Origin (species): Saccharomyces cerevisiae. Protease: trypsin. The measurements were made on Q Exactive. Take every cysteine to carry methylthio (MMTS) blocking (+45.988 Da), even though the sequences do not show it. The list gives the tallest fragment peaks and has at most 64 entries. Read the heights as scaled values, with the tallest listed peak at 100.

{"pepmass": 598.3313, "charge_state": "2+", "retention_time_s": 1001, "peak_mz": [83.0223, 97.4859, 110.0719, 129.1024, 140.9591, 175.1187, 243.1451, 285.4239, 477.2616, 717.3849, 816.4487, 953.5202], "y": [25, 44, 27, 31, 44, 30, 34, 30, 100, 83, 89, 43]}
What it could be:
- NKHVEAVKDR (90%)
Mods: none
Taxon: Saccharomyces cerevisiae
Residues whose order the peaks leave open: N1-K2, E5-D9
Fragment annotation:
Imm-H 110.07
y1 175.12
b2 243.15
y8(2+) 477.26
y6 717.38
y7 816.45
y8 953.52